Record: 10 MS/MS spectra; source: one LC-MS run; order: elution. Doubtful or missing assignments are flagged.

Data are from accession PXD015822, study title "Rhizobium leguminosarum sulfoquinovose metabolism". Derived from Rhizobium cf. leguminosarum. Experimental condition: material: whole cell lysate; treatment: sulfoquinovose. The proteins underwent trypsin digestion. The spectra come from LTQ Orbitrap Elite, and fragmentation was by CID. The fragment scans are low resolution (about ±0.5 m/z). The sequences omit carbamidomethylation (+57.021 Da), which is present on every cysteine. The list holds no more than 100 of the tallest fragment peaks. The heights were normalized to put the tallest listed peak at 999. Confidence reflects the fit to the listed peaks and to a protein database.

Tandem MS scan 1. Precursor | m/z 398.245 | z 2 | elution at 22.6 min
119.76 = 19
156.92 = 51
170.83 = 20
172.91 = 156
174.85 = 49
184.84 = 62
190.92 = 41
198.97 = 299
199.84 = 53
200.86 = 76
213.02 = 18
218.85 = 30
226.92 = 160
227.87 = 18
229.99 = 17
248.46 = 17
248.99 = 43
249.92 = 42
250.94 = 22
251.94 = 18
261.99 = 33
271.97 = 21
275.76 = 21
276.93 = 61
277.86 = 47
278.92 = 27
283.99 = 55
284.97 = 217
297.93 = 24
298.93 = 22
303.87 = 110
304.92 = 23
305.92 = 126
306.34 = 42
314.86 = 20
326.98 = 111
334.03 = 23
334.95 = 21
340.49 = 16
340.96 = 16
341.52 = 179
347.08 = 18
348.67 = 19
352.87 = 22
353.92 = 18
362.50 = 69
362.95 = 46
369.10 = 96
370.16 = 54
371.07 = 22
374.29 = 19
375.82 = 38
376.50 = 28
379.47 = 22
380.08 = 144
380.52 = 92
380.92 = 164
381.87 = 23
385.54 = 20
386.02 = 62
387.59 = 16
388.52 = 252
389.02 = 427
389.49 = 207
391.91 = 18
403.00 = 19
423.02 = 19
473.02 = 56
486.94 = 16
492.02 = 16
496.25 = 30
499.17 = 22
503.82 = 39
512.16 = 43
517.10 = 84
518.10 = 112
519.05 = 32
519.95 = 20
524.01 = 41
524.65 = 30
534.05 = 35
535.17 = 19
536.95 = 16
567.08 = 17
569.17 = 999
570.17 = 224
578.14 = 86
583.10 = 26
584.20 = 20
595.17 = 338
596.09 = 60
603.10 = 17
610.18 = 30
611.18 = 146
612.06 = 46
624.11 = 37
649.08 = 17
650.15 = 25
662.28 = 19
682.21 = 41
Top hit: no reliable match

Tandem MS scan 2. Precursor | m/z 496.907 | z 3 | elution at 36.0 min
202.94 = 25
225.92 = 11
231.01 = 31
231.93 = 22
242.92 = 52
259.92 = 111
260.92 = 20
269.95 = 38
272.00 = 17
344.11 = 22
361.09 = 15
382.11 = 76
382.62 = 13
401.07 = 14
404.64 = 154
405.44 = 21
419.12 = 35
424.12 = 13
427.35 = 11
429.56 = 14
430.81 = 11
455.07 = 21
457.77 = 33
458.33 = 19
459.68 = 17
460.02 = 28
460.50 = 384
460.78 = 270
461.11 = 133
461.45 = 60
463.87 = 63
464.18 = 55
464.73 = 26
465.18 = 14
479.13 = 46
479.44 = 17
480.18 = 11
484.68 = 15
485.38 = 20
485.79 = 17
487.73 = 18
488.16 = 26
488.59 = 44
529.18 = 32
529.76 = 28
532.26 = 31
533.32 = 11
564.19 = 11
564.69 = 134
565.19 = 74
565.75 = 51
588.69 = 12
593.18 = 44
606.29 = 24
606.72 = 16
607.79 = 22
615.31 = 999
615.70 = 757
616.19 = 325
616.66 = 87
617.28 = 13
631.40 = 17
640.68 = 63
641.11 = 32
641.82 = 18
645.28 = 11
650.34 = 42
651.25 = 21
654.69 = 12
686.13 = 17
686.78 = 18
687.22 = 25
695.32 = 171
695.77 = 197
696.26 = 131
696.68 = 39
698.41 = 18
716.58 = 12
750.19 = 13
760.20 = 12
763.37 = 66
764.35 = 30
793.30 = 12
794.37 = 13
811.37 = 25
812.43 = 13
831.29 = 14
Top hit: VCTACEHVIFPR
Conf.: high, 90%
Fragment assignments: 259.92 -> b2 | 419.12 -> y3 | 532.26 -> y4 | 533.32 -> y4 isotope | 564.69 -> y9^2 | 615.31 -> y10^2 | 695.77 -> y11^2

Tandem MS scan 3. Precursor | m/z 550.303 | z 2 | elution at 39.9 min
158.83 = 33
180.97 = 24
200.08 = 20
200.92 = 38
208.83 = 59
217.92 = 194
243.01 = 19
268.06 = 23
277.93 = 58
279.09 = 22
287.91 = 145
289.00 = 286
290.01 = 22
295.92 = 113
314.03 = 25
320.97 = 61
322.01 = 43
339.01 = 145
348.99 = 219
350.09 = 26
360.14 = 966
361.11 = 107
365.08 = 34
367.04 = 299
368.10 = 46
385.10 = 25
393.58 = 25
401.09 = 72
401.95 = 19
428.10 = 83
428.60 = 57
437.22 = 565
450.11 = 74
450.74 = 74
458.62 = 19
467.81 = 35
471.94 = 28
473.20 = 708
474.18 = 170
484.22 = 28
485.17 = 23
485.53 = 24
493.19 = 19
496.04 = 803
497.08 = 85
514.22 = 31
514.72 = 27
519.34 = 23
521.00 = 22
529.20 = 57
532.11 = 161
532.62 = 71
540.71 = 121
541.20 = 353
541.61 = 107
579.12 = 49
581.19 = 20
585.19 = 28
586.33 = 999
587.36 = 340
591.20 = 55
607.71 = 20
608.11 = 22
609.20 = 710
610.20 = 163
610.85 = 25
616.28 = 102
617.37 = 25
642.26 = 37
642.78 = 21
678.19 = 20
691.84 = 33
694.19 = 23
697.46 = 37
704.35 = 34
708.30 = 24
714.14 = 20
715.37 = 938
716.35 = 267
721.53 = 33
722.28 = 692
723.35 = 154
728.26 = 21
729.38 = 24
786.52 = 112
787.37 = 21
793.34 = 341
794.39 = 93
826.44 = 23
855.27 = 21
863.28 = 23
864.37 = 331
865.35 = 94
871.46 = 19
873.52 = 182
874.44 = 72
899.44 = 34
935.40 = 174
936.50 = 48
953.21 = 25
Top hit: none found

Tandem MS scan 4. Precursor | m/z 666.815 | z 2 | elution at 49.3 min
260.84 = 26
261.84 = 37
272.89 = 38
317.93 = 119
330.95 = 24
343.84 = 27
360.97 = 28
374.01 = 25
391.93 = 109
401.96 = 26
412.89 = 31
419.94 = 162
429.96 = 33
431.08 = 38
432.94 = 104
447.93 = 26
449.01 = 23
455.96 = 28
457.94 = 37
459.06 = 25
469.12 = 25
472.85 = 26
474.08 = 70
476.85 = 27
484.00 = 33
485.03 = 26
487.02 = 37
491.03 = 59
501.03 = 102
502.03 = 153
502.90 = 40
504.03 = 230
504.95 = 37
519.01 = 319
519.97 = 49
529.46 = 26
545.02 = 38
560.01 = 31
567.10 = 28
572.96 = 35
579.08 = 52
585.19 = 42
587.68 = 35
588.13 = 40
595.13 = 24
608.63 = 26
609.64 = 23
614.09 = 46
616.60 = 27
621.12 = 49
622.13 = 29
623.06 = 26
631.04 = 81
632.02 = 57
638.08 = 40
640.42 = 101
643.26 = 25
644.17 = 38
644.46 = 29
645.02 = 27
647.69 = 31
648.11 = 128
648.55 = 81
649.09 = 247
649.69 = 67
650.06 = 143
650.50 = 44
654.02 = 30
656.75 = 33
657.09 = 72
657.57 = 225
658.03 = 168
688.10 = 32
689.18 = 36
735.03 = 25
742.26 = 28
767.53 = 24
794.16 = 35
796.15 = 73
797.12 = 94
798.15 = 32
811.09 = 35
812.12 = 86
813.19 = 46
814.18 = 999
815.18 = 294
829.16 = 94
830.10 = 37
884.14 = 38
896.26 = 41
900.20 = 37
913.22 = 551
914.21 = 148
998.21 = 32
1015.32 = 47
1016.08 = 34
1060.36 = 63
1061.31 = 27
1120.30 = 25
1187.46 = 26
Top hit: unassigned

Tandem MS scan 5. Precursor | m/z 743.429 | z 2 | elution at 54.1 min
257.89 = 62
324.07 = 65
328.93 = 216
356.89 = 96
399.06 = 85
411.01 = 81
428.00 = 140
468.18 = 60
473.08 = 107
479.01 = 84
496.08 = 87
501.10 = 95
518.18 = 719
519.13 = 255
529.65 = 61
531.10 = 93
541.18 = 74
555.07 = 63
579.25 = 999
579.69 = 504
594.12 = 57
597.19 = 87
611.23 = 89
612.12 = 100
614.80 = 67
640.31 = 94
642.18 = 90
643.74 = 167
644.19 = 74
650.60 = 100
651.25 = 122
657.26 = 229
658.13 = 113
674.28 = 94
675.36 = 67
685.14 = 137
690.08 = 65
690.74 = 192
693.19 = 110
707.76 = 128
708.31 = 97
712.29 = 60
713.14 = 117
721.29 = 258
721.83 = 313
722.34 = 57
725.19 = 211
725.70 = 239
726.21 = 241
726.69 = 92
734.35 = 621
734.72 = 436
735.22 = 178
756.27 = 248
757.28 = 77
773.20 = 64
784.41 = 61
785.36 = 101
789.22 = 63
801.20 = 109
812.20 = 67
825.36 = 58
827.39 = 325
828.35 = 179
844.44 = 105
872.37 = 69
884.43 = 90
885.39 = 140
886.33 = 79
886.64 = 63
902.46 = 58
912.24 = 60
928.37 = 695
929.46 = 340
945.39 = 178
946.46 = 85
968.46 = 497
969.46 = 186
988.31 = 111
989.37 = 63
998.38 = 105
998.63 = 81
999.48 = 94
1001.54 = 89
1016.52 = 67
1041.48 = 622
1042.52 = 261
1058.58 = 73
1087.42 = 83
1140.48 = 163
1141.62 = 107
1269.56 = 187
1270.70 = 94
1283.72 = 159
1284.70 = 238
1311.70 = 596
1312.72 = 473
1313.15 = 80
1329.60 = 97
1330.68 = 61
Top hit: AQEVLTAVRPFVR
Conf.: very high, 99%
Fragment assignments: 328.93 -> b3 | 411.01 -> b4-17 | 428.00 -> b4 | 501.10 -> y4-17 | 518.18 -> y4 | 519.13 -> y4 isotope | 529.65 -> y9^2 | 541.18 -> b5 | 579.25 -> y10^2 | 642.18 -> b6 | 657.26 -> y5-17 | 658.13 -> y5-17 isotope | 674.28 -> y5 | 713.14 -> b7 | 734.35 -> prec-18^2 | 773.20 -> y6 | 784.41 -> a8 | 812.20 -> b8 | 844.44 -> y7 | 945.39 -> y8 | 946.46 -> y8 isotope | 968.46 -> b9 | 969.46 -> b9 isotope | 1058.58 -> y9 | 1311.70 -> b12 | 1312.72 -> b12 isotope

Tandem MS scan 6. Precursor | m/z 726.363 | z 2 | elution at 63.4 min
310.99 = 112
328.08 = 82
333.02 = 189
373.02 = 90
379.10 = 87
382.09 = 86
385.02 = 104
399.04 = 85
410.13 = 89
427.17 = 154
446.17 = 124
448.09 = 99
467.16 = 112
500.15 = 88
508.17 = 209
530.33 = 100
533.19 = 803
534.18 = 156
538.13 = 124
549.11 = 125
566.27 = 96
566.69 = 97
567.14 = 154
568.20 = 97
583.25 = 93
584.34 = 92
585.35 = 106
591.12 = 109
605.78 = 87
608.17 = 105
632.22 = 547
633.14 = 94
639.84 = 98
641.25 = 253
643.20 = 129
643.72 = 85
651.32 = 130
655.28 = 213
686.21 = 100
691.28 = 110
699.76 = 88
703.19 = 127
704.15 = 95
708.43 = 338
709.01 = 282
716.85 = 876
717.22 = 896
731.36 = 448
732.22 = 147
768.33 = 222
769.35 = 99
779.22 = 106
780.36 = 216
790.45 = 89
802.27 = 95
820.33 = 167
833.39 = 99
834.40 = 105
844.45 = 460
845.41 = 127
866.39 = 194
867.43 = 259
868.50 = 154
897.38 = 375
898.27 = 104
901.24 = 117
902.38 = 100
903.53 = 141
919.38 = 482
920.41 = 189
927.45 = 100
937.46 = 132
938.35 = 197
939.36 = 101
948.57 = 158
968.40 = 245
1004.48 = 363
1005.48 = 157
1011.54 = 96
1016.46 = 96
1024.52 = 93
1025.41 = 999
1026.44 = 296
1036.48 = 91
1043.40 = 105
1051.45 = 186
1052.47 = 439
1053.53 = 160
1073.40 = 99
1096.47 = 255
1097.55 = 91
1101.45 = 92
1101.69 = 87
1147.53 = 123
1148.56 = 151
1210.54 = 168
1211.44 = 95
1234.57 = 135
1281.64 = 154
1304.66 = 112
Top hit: FGDQCIVVSIDAK
Conf.: very high, 99%
Fragment assignments: 333.02 -> y3 | 446.17 -> y4 | 448.09 -> b4 | 533.19 -> y5 | 534.18 -> y5 isotope | 591.12 -> b5-17 | 608.17 -> b5 | 632.22 -> y6 | 633.14 -> y6 isotope | 703.19 -> b6-18 | 717.22 -> prec-18^2 | 731.36 -> y7 | 732.22 -> y7 isotope | 802.27 -> b7-18 | 820.33 -> b7 | 844.45 -> y8 | 845.41 -> y8 isotope | 919.38 -> b8 | 920.41 -> b8 isotope | 1004.48 -> y9 | 1005.48 -> y9 isotope | 1101.45 -> b10-18 | 1234.57 -> b11 | 1304.66 -> y12

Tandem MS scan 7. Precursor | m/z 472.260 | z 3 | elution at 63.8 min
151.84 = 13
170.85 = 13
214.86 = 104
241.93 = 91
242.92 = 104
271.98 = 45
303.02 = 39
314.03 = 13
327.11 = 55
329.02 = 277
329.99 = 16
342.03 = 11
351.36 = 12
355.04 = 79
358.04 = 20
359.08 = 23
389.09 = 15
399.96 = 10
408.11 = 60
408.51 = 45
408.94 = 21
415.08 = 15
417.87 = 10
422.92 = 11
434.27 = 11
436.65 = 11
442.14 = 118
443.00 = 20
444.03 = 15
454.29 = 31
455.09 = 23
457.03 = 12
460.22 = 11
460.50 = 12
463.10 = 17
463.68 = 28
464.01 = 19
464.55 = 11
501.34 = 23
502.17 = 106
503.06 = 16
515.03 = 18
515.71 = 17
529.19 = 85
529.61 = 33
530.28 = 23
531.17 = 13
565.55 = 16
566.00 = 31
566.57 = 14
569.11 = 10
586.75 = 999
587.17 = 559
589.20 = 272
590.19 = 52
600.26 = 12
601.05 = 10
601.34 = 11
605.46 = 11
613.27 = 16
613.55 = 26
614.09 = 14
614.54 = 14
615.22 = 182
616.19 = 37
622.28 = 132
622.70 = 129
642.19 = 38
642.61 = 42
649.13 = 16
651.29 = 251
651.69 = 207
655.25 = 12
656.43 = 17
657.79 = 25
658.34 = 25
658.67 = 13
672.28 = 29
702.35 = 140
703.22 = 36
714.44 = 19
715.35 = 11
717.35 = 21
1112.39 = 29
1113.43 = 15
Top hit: LEDLQVWLDKR
Conf.: high, 85%
Fragment assignments: 242.92 -> b2 | 303.02 -> y2 | 359.08 -> y5^2 | 529.19 -> y8^2 | 586.75 -> y9^2 | 651.29 -> y10^2 | 717.35 -> y5 | 1112.39 -> b9 | 1113.43 -> b9 isotope

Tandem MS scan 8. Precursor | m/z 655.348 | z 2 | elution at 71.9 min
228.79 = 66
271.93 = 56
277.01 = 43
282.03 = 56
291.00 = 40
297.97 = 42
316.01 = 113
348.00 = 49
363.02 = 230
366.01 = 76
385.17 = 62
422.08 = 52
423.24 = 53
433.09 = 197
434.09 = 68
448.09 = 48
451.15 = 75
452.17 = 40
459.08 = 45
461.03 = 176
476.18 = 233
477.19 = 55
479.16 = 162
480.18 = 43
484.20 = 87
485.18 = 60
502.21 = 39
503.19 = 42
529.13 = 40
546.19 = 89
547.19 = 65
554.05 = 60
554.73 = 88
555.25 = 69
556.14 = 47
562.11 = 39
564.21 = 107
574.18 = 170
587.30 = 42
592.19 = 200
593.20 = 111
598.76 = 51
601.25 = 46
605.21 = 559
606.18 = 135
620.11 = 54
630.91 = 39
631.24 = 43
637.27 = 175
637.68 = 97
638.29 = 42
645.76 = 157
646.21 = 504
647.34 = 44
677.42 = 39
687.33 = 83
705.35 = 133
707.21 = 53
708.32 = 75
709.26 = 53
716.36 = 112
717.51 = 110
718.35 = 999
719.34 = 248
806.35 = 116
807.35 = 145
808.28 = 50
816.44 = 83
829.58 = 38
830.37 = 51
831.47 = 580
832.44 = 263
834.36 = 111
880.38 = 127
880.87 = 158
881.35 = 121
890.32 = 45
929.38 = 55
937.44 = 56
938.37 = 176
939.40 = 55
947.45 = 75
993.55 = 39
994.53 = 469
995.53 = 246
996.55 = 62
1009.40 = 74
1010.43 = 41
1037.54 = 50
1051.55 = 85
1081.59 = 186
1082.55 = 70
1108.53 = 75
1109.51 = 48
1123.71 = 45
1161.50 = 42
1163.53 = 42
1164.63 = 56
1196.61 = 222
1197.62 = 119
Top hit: unidentified

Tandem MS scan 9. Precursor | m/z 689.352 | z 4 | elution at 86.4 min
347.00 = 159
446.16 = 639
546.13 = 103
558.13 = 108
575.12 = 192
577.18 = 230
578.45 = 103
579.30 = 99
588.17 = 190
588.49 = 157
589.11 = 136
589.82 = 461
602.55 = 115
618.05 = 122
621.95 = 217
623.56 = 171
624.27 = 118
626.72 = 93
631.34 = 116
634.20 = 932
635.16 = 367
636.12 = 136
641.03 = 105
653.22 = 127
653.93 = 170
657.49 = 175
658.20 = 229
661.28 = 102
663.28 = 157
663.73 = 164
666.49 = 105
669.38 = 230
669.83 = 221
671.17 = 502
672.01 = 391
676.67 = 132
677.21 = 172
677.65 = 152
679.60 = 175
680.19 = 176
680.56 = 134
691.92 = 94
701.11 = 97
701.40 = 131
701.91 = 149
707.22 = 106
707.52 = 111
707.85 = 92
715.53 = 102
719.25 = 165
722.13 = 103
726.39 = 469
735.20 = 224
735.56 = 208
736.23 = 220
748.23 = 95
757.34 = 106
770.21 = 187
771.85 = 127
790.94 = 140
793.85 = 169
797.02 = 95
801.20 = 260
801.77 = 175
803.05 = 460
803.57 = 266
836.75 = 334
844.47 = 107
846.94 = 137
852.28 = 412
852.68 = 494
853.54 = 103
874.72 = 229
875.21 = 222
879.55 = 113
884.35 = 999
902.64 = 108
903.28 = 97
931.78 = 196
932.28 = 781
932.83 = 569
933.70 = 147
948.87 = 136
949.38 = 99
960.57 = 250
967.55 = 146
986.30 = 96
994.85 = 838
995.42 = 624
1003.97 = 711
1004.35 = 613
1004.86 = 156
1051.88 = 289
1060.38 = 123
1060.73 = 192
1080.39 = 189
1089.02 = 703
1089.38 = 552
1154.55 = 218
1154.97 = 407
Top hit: unassigned

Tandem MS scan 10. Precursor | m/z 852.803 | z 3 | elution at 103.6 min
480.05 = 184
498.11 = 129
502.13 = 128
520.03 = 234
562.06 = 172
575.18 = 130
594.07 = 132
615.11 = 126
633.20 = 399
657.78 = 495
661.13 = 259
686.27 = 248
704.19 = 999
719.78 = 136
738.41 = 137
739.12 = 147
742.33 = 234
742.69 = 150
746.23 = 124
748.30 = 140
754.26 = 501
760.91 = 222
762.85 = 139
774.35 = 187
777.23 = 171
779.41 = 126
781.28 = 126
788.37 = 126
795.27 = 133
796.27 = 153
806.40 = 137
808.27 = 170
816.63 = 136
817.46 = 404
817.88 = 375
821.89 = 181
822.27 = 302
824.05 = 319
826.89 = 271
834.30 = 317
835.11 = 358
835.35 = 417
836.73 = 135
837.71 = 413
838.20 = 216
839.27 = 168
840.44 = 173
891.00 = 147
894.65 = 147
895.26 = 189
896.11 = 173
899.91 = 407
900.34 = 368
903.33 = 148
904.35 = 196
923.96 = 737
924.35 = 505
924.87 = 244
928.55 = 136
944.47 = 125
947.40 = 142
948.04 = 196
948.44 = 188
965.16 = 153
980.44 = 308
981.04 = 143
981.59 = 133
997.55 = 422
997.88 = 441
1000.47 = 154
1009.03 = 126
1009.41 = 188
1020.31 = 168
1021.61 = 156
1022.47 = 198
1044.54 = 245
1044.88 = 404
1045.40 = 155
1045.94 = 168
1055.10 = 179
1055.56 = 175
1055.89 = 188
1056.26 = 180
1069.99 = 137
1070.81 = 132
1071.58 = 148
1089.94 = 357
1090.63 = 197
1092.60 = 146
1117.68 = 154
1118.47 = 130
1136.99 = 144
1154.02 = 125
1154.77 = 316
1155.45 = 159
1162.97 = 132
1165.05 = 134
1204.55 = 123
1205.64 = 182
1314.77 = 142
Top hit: no peptide assigned